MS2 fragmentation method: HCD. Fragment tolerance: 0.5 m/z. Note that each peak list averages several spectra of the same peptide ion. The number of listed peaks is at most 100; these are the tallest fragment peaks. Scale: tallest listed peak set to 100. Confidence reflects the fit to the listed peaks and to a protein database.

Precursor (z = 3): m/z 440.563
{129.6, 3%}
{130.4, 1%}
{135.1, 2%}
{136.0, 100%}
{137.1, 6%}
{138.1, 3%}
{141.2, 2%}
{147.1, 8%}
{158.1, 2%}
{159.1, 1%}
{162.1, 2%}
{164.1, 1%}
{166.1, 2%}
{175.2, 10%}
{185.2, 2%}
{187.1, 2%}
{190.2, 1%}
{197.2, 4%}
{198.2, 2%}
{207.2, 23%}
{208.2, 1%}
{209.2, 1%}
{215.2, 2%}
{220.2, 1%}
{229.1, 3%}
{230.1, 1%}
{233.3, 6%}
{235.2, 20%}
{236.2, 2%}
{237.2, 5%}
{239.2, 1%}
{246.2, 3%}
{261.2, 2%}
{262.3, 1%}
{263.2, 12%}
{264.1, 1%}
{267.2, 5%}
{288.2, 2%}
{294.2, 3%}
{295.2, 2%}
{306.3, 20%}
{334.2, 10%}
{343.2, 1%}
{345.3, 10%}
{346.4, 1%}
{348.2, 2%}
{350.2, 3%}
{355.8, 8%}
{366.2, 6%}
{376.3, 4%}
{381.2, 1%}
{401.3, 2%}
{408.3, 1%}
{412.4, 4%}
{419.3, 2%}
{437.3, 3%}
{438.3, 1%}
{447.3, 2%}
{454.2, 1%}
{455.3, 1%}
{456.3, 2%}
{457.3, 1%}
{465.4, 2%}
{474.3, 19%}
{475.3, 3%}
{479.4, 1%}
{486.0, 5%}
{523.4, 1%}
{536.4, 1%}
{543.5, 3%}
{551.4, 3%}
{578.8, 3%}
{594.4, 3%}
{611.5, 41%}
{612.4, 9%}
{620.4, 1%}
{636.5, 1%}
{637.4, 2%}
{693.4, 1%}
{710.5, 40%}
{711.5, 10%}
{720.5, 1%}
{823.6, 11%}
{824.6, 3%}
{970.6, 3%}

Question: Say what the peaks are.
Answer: y1 +R = 175.2, y2 +A = 246.2, y3 +V = 345.3, y4 +E = 474.3, y5 +H = 611.5, y5(2+) = 306.3, y6 +V = 710.5, y6(2+) = 355.8, y7 +I = 823.6, y7(2+) = 412.4, y8 +F = 970.6, y8(2+) = 486.0, y9(2+) +D = 543.5, b2 +YA = 235.2, b3 +D = 350.2, y4-18 = 456.3, y5-17 = 594.4, a2 = 207.2, imm. Y = 136.0, y4 isotope = 475.3, y5 isotope = 612.4, y6 isotope = 711.5, y7 isotope = 824.6

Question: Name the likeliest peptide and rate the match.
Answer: YADFIVHEVAR, confident, 99%